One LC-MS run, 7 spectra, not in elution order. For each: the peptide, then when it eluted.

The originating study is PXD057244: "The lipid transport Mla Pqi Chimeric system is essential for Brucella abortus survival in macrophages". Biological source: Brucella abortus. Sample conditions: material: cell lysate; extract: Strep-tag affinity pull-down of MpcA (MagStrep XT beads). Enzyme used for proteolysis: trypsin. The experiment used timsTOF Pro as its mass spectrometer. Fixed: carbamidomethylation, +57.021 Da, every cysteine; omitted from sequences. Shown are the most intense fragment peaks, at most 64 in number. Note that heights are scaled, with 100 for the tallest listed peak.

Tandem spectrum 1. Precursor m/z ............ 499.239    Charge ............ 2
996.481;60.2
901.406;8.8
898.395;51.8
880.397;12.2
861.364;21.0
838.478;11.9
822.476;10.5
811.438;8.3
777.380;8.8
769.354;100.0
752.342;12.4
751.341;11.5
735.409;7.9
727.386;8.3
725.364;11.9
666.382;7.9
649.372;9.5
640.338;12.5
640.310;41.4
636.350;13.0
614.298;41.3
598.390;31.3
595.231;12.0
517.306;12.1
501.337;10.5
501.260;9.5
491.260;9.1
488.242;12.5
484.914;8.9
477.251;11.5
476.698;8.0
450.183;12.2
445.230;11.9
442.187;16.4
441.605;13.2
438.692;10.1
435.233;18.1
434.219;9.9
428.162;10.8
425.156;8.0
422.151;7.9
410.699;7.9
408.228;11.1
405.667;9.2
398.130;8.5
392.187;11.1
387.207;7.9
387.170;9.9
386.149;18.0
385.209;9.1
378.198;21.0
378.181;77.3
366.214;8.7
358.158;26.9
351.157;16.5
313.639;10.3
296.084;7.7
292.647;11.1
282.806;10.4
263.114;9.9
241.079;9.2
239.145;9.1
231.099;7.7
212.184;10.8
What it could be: {"VEEYVCAK": 0.99}
Ions assigned:
996.481;60.2 (n/a)
901.406;8.8 (n/a)
898.395;51.8 (y7)
880.397;12.2 (y7-H2O)
861.364;21.0 (n/a)
838.478;11.9 (n/a)
822.476;10.5 (n/a)
811.438;8.3 (n/a)
777.380;8.8 (n/a)
769.354;100.0 (y6)
752.342;12.4 (n/a)
751.341;11.5 (y6-H2O)
735.409;7.9 (n/a)
727.386;8.3 (n/a)
725.364;11.9 (n/a)
666.382;7.9 (n/a)
649.372;9.5 (n/a)
640.338;12.5 (n/a)
640.310;41.4 (y5)
636.350;13.0 (n/a)
614.298;41.3 (n/a)
598.390;31.3 (n/a)
595.231;12.0 (n/a)
517.306;12.1 (n/a)
501.337;10.5 (n/a)
501.260;9.5 (n/a)
491.260;9.1 (n/a)
488.242;12.5 (n/a)
484.914;8.9 (n/a)
477.251;11.5 (y4)
476.698;8.0 (n/a)
450.183;12.2 (n/a)
445.230;11.9 (n/a)
442.187;16.4 (n/a)
441.605;13.2 (n/a)
438.692;10.1 (n/a)
435.233;18.1 (n/a)
434.219;9.9 (n/a)
428.162;10.8 (n/a)
425.156;8.0 (n/a)
422.151;7.9 (n/a)
410.699;7.9 (n/a)
408.228;11.1 (n/a)
405.667;9.2 (n/a)
398.130;8.5 (n/a)
392.187;11.1 (n/a)
387.207;7.9 (n/a)
387.170;9.9 (n/a)
386.149;18.0 (n/a)
385.209;9.1 (n/a)
378.198;21.0 (n/a)
378.181;77.3 (y3)
366.214;8.7 (n/a)
358.158;26.9 (b3)
351.157;16.5 (n/a)
313.639;10.3 (n/a)
296.084;7.7 (n/a)
292.647;11.1 (n/a)
282.806;10.4 (n/a)
263.114;9.9 (n/a)
241.079;9.2 (n/a)
239.145;9.1 (n/a)
231.099;7.7 (n/a)
212.184;10.8 (n/a)
RT (min): 14.1

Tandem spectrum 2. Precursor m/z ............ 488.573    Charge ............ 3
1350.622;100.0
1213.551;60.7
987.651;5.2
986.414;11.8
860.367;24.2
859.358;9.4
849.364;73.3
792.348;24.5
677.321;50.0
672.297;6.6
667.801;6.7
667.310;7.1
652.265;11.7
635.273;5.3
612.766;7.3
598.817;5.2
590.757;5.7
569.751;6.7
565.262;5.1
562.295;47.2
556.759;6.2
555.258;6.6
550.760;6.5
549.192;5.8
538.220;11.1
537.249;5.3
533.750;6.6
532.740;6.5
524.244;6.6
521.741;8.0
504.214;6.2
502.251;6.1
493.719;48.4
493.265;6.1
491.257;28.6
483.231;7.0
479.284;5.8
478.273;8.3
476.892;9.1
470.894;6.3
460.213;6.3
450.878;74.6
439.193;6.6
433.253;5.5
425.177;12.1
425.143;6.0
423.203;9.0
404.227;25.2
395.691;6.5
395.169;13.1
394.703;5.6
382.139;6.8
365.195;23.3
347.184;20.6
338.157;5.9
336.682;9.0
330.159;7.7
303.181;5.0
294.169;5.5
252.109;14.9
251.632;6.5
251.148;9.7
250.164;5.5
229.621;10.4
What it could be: {"LHNLHGDDASTQR": 0.99}
Ions assigned:
1350.622;100.0 (y12)
1213.551;60.7 (y11)
987.651;5.2 (n/a)
986.414;11.8 (y9)
860.367;24.2 (n/a)
859.358;9.4 (n/a)
849.364;73.3 (y8)
792.348;24.5 (y7)
677.321;50.0 (y6)
672.297;6.6 (n/a)
667.801;6.7 (n/a)
667.310;7.1 (y12-NH3^2)
652.265;11.7 (n/a)
635.273;5.3 (n/a)
612.766;7.3 (n/a)
598.817;5.2 (n/a)
590.757;5.7 (n/a)
569.751;6.7 (n/a)
565.262;5.1 (n/a)
562.295;47.2 (y5)
556.759;6.2 (n/a)
555.258;6.6 (n/a)
550.760;6.5 (n/a)
549.192;5.8 (n/a)
538.220;11.1 (n/a)
537.249;5.3 (n/a)
533.750;6.6 (n/a)
532.740;6.5 (n/a)
524.244;6.6 (n/a)
521.741;8.0 (b10-H2O^2)
504.214;6.2 (n/a)
502.251;6.1 (int. HNLH)
493.719;48.4 (y9^2)
493.265;6.1 (n/a)
491.257;28.6 (y4)
483.231;7.0 (n/a)
479.284;5.8 (n/a)
478.273;8.3 (b4)
476.892;9.1 (n/a)
470.894;6.3 (n/a)
460.213;6.3 (n/a)
450.878;74.6 (y12^3)
439.193;6.6 (n/a)
433.253;5.5 (n/a)
425.177;12.1 (n/a)
425.143;6.0 (int. HGDD)
423.203;9.0 (n/a)
404.227;25.2 (y3)
395.691;6.5 (n/a)
395.169;13.1 (n/a)
394.703;5.6 (n/a)
382.139;6.8 (n/a)
365.195;23.3 (b3)
347.184;20.6 (b3-H2O)
338.157;5.9 (n/a)
336.682;9.0 (b6^2)
330.159;7.7 (y6-H2O^2)
303.181;5.0 (y2)
294.169;5.5 (n/a)
252.109;14.9 (int. HN)
251.632;6.5 (n/a)
251.148;9.7 (b2)
250.164;5.5 (n/a)
229.621;10.4 (n/a)
RT (min): 8.9

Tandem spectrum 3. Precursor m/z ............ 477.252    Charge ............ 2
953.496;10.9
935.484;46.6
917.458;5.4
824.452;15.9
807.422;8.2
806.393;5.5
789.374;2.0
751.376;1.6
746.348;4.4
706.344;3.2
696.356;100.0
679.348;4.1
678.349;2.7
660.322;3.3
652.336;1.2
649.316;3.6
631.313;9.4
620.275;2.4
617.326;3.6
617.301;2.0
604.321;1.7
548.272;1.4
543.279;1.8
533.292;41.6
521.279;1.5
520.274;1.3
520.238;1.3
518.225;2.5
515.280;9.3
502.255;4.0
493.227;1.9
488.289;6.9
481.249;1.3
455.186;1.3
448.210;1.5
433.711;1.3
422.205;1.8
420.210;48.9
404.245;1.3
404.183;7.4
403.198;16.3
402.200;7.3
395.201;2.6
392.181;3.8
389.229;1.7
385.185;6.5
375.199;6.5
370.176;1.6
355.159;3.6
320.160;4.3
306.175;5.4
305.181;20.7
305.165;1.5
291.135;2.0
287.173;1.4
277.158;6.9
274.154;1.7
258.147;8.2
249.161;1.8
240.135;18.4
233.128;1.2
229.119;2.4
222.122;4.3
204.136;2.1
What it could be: {"EKYIDTGK": 0.99}
Ions assigned:
953.496;10.9 (precursor)
935.484;46.6 (n/a)
917.458;5.4 (n/a)
824.452;15.9 (y7)
807.422;8.2 (y7-NH3)
806.393;5.5 (n/a)
789.374;2.0 (b7-H2O)
751.376;1.6 (n/a)
746.348;4.4 (n/a)
706.344;3.2 (n/a)
696.356;100.0 (y6)
679.348;4.1 (n/a)
678.349;2.7 (y6-H2O)
660.322;3.3 (n/a)
652.336;1.2 (n/a)
649.316;3.6 (b5)
631.313;9.4 (b5-H2O)
620.275;2.4 (n/a)
617.326;3.6 (n/a)
617.301;2.0 (n/a)
604.321;1.7 (n/a)
548.272;1.4 (n/a)
543.279;1.8 (n/a)
533.292;41.6 (y5)
521.279;1.5 (n/a)
520.274;1.3 (int. KYID)
520.238;1.3 (n/a)
518.225;2.5 (n/a)
515.280;9.3 (y5-H2O)
502.255;4.0 (n/a)
493.227;1.9 (int. YIDT)
488.289;6.9 (n/a)
481.249;1.3 (n/a)
455.186;1.3 (n/a)
448.210;1.5 (n/a)
433.711;1.3 (n/a)
422.205;1.8 (n/a)
420.210;48.9 (y4)
404.245;1.3 (n/a)
404.183;7.4 (b3-NH3)
403.198;16.3 (b3-H2O)
402.200;7.3 (y4-H2O)
395.201;2.6 (n/a)
392.181;3.8 (int. YID)
389.229;1.7 (n/a)
385.185;6.5 (n/a)
375.199;6.5 (n/a)
370.176;1.6 (n/a)
355.159;3.6 (n/a)
320.160;4.3 (n/a)
306.175;5.4 (n/a)
305.181;20.7 (y3)
305.165;1.5 (n/a)
291.135;2.0 (n/a)
287.173;1.4 (y3-H2O)
277.158;6.9 (n/a)
274.154;1.7 (n/a)
258.147;8.2 (b2)
249.161;1.8 (n/a)
240.135;18.4 (b2-H2O)
233.128;1.2 (n/a)
229.119;2.4 (int. ID)
222.122;4.3 (n/a)
204.136;2.1 (y2)
RT (min): 9.8

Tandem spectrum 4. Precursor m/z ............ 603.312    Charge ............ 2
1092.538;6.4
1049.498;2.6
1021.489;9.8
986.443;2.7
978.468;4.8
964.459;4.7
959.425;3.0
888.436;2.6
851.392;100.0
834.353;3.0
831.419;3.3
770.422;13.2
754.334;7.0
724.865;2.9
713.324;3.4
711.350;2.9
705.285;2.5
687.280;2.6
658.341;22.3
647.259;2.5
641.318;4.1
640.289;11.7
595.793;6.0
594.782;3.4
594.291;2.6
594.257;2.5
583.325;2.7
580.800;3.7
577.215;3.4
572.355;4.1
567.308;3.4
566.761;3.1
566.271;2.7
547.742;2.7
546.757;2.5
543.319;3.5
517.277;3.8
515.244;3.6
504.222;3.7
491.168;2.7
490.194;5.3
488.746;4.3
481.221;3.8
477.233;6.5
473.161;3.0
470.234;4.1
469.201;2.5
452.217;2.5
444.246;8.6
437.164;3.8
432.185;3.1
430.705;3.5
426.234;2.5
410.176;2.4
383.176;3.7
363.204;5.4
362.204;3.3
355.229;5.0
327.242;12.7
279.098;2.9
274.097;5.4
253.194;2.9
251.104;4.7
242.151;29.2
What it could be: {"IAGLPNYDSQK": 0.99}
Ions assigned:
1092.538;6.4 (y10)
1049.498;2.6 (n/a)
1021.489;9.8 (y9)
986.443;2.7 (n/a)
978.468;4.8 (n/a)
964.459;4.7 (y8)
959.425;3.0 (n/a)
888.436;2.6 (n/a)
851.392;100.0 (y7)
834.353;3.0 (y7-NH3)
831.419;3.3 (n/a)
770.422;13.2 (n/a)
754.334;7.0 (y6)
724.865;2.9 (n/a)
713.324;3.4 (n/a)
711.350;2.9 (n/a)
705.285;2.5 (int. PNYDSQ)
687.280;2.6 (n/a)
658.341;22.3 (n/a)
647.259;2.5 (n/a)
641.318;4.1 (n/a)
640.289;11.7 (y5)
595.793;6.0 (n/a)
594.782;3.4 (n/a)
594.291;2.6 (n/a)
594.257;2.5 (n/a)
583.325;2.7 (n/a)
580.800;3.7 (n/a)
577.215;3.4 (n/a)
572.355;4.1 (n/a)
567.308;3.4 (n/a)
566.761;3.1 (n/a)
566.271;2.7 (n/a)
547.742;2.7 (n/a)
546.757;2.5 (n/a)
543.319;3.5 (n/a)
517.277;3.8 (n/a)
515.244;3.6 (n/a)
504.222;3.7 (n/a)
491.168;2.7 (n/a)
490.194;5.3 (int. PNYD)
488.746;4.3 (n/a)
481.221;3.8 (n/a)
477.233;6.5 (y4)
473.161;3.0 (n/a)
470.234;4.1 (n/a)
469.201;2.5 (n/a)
452.217;2.5 (n/a)
444.246;8.6 (n/a)
437.164;3.8 (n/a)
432.185;3.1 (n/a)
430.705;3.5 (n/a)
426.234;2.5 (n/a)
410.176;2.4 (n/a)
383.176;3.7 (n/a)
363.204;5.4 (n/a)
362.204;3.3 (y3)
355.229;5.0 (b4)
327.242;12.7 (n/a)
279.098;2.9 (int. YD)
274.097;5.4 (n/a)
253.194;2.9 (n/a)
251.104;4.7 (int. YD-CO)
242.151;29.2 (b3)
RT (min): 25.6

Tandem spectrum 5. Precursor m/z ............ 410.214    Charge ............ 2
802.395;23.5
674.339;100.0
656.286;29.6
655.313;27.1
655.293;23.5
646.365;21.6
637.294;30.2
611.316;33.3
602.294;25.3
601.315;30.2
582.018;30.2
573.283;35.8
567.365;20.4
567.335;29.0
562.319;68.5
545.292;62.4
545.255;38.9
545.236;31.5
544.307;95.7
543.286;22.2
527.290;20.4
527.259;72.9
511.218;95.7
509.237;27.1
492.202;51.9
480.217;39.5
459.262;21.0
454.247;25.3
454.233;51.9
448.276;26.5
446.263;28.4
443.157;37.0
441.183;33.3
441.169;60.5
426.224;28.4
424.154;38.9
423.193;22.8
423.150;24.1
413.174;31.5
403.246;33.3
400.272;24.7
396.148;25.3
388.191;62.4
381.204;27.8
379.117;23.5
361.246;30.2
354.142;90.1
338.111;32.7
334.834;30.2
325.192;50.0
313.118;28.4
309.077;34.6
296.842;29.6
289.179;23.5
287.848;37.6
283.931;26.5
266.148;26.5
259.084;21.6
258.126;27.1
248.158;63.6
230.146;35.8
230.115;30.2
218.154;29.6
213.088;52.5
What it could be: {"QENSLTK": 0.95}
Ions assigned:
802.395;23.5 (n/a)
674.339;100.0 (y6-NH3)
656.286;29.6 (b6-NH3)
655.313;27.1 (b6-H2O)
655.293;23.5 (n/a)
646.365;21.6 (n/a)
637.294;30.2 (n/a)
611.316;33.3 (n/a)
602.294;25.3 (n/a)
601.315;30.2 (n/a)
582.018;30.2 (n/a)
573.283;35.8 (n/a)
567.365;20.4 (n/a)
567.335;29.0 (n/a)
562.319;68.5 (y5)
545.292;62.4 (y5-NH3)
545.255;38.9 (n/a)
545.236;31.5 (n/a)
544.307;95.7 (y5-H2O)
543.286;22.2 (n/a)
527.290;20.4 (n/a)
527.259;72.9 (n/a)
511.218;95.7 (n/a)
509.237;27.1 (n/a)
492.202;51.9 (n/a)
480.217;39.5 (n/a)
459.262;21.0 (n/a)
454.247;25.3 (n/a)
454.233;51.9 (n/a)
448.276;26.5 (y4)
446.263;28.4 (n/a)
443.157;37.0 (n/a)
441.183;33.3 (n/a)
441.169;60.5 (b4-H2O)
426.224;28.4 (n/a)
424.154;38.9 (n/a)
423.193;22.8 (n/a)
423.150;24.1 (n/a)
413.174;31.5 (n/a)
403.246;33.3 (n/a)
400.272;24.7 (n/a)
396.148;25.3 (n/a)
388.191;62.4 (n/a)
381.204;27.8 (n/a)
379.117;23.5 (n/a)
361.246;30.2 (y3)
354.142;90.1 (b3-H2O)
338.111;32.7 (n/a)
334.834;30.2 (n/a)
325.192;50.0 (n/a)
313.118;28.4 (n/a)
309.077;34.6 (n/a)
296.842;29.6 (n/a)
289.179;23.5 (n/a)
287.848;37.6 (n/a)
283.931;26.5 (n/a)
266.148;26.5 (n/a)
259.084;21.6 (n/a)
258.126;27.1 (n/a)
248.158;63.6 (y2)
230.146;35.8 (y2-H2O)
230.115;30.2 (a2)
218.154;29.6 (n/a)
213.088;52.5 (n/a)
RT (min): 2.2

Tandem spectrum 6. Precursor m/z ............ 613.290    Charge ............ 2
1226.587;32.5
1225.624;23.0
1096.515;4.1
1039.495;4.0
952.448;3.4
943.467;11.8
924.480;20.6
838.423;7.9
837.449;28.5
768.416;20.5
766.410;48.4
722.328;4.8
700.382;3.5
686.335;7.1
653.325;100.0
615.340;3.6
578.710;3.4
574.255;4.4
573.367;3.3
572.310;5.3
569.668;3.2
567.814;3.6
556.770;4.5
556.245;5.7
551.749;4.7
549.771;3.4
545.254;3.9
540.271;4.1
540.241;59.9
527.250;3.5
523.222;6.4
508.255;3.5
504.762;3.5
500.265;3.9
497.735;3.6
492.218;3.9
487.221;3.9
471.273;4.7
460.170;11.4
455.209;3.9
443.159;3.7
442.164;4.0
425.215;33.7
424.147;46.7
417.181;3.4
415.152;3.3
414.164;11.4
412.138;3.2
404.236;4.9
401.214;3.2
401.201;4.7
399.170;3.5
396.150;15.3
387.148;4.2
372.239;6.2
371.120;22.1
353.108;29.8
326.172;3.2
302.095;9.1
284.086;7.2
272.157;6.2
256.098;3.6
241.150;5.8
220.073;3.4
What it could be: {"EGDSALLDYSR": 0.99}
Ions assigned:
1226.587;32.5 (n/a)
1225.624;23.0 (n/a)
1096.515;4.1 (y10)
1039.495;4.0 (y9)
952.448;3.4 (n/a)
943.467;11.8 (n/a)
924.480;20.6 (y8)
838.423;7.9 (n/a)
837.449;28.5 (y7)
768.416;20.5 (n/a)
766.410;48.4 (y6)
722.328;4.8 (n/a)
700.382;3.5 (n/a)
686.335;7.1 (b7)
653.325;100.0 (y5)
615.340;3.6 (n/a)
578.710;3.4 (n/a)
574.255;4.4 (n/a)
573.367;3.3 (n/a)
572.310;5.3 (n/a)
569.668;3.2 (n/a)
567.814;3.6 (n/a)
556.770;4.5 (n/a)
556.245;5.7 (n/a)
551.749;4.7 (n/a)
549.771;3.4 (n/a)
545.254;3.9 (n/a)
540.271;4.1 (n/a)
540.241;59.9 (y4)
527.250;3.5 (n/a)
523.222;6.4 (y4-NH3)
508.255;3.5 (n/a)
504.762;3.5 (n/a)
500.265;3.9 (n/a)
497.735;3.6 (n/a)
492.218;3.9 (n/a)
487.221;3.9 (n/a)
471.273;4.7 (n/a)
460.170;11.4 (b5)
455.209;3.9 (n/a)
443.159;3.7 (n/a)
442.164;4.0 (b5-H2O)
425.215;33.7 (y3)
424.147;46.7 (n/a)
417.181;3.4 (n/a)
415.152;3.3 (n/a)
414.164;11.4 (n/a)
412.138;3.2 (n/a)
404.236;4.9 (n/a)
401.214;3.2 (n/a)
401.201;4.7 (n/a)
399.170;3.5 (n/a)
396.150;15.3 (n/a)
387.148;4.2 (n/a)
372.239;6.2 (n/a)
371.120;22.1 (b4-H2O)
353.108;29.8 (n/a)
326.172;3.2 (n/a)
302.095;9.1 (b3)
284.086;7.2 (b3-H2O)
272.157;6.2 (n/a)
256.098;3.6 (n/a)
241.150;5.8 (n/a)
220.073;3.4 (n/a)
RT (min): 27.1

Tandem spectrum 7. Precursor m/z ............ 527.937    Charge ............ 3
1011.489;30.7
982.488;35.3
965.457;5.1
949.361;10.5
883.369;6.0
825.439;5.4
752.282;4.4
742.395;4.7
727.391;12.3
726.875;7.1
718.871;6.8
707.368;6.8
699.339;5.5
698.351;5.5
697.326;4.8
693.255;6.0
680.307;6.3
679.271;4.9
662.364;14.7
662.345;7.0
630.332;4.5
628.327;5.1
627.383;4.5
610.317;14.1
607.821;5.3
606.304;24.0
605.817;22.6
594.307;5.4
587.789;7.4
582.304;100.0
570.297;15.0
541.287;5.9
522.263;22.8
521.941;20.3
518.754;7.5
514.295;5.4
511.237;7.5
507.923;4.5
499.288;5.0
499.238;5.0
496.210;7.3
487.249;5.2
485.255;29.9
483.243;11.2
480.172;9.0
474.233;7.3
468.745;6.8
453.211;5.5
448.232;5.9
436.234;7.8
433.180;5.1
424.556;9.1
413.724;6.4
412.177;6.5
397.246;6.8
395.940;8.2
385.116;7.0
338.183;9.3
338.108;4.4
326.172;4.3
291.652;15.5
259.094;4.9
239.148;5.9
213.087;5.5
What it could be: {"EEIAKGEKDPFYR": 0.99}
Ions assigned:
1011.489;30.7 (y8)
982.488;35.3 (b9-H2O)
965.457;5.1 (n/a)
949.361;10.5 (n/a)
883.369;6.0 (n/a)
825.439;5.4 (y6)
752.282;4.4 (n/a)
742.395;4.7 (n/a)
727.391;12.3 (n/a)
726.875;7.1 (y12^2)
718.871;6.8 (n/a)
707.368;6.8 (n/a)
699.339;5.5 (n/a)
698.351;5.5 (n/a)
697.326;4.8 (y5)
693.255;6.0 (n/a)
680.307;6.3 (y5-NH3)
679.271;4.9 (n/a)
662.364;14.7 (y11^2)
662.345;7.0 (n/a)
630.332;4.5 (n/a)
628.327;5.1 (b6)
627.383;4.5 (n/a)
610.317;14.1 (b6-H2O)
607.821;5.3 (n/a)
606.304;24.0 (n/a)
605.817;22.6 (y10^2)
594.307;5.4 (n/a)
587.789;7.4 (n/a)
582.304;100.0 (y4)
570.297;15.0 (y9^2)
541.287;5.9 (n/a)
522.263;22.8 (precursor-NH3^3)
521.941;20.3 (precursor-H2O^3)
518.754;7.5 (n/a)
514.295;5.4 (n/a)
511.237;7.5 (n/a)
507.923;4.5 (n/a)
499.288;5.0 (n/a)
499.238;5.0 (n/a)
496.210;7.3 (n/a)
487.249;5.2 (n/a)
485.255;29.9 (y3)
483.243;11.2 (n/a)
480.172;9.0 (n/a)
474.233;7.3 (n/a)
468.745;6.8 (n/a)
453.211;5.5 (n/a)
448.232;5.9 (n/a)
436.234;7.8 (n/a)
433.180;5.1 (n/a)
424.556;9.1 (n/a)
413.724;6.4 (n/a)
412.177;6.5 (n/a)
397.246;6.8 (n/a)
395.940;8.2 (n/a)
385.116;7.0 (n/a)
338.183;9.3 (y2)
338.108;4.4 (n/a)
326.172;4.3 (n/a)
291.652;15.5 (y4^2)
259.094;4.9 (b2)
239.148;5.9 (n/a)
213.087;5.5 (int. DP)
RT (min): 19.0